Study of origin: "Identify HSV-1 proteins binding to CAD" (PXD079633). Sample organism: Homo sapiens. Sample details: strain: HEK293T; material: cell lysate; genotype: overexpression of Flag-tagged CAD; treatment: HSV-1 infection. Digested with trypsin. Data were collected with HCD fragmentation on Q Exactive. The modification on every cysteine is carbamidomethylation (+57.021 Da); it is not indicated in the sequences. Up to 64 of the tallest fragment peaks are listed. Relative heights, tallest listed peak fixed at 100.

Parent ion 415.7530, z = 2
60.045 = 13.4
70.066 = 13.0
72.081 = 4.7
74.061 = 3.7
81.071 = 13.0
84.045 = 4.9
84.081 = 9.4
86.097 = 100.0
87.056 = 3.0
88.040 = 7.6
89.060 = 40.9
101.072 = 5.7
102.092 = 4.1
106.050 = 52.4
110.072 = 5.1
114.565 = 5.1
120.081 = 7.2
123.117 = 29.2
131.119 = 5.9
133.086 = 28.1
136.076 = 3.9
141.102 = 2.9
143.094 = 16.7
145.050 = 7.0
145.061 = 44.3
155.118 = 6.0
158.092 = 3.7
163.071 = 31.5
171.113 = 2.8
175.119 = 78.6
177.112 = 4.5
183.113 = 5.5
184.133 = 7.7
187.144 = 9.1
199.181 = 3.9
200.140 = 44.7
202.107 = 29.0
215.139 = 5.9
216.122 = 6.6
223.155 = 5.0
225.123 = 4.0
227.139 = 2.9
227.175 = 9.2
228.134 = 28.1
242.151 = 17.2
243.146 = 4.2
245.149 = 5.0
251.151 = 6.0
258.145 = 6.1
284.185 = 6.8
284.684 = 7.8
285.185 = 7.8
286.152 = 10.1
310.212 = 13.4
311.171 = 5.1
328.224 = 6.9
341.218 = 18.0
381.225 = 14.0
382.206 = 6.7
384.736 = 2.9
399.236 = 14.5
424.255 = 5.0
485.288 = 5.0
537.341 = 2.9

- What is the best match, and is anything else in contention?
  NILLTIGS, 0.90

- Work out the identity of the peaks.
  60.045 immonium S | 74.061 immonium T | 86.097 immonium L/I | 87.056 a1 | 88.040 y1-H2O | 106.050 y1 | 145.061 y2-H2O | 163.071 y2 | 200.140 a2 | 228.134 b2 | 258.145 y3-H2O | 310.212 int. LLT-H2O | 328.224 int. LLT | 341.218 b3 | 537.341 b5-H2O

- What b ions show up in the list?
  b2 and b3.

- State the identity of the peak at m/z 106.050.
  That's y1 at m/z 106.050, in other words the last residue (S), charge 1+.